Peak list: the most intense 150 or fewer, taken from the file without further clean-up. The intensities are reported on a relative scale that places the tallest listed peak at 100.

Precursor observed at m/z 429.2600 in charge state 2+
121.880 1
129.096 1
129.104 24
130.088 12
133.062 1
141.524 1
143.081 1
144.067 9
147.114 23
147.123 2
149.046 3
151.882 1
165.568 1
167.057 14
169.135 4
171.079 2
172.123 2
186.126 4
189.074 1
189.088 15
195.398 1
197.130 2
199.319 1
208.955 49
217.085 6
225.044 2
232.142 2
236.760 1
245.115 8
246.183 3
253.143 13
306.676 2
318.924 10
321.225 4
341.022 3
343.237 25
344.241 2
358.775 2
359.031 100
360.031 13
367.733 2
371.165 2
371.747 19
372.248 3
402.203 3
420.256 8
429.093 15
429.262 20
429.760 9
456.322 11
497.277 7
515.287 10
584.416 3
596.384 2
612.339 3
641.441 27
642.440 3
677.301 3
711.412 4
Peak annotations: 147.11 y(1); 246.18 y(2); 343.24 y(3); 456.32 y(4); 584.42 y(5); 641.44 y(6); 321.23 y(6)^2; 371.75 y(7)^2; 217.09 b(2); 402.20 b(4); 515.29 b(5); 612.34 b(6); 306.68 b(6)^2; 711.41 b(7); 129.10 y(1)-18; 130.09 y(1)-17; 497.28 b(5)-18; 189.09 a(2); 420.26 precursor-18^2; 429.26 precursor^2; 344.24 y(3) iso1; 372.25 y(7)^2 iso1; 429.76 precursor^2 iso1; 642.44 y(6) iso1
First choice: DTGKLPVK (confidence 99%)
Monoisotopic mass: 856.5018 Da
Precursor error: +4.2 ppm
Source protein: Tyrosine-protein kinase CSK (CSK, P41240)
Taxon: Homo sapiens

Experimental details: organism=Homo sapiens. MS/MS fragmentation: HCD.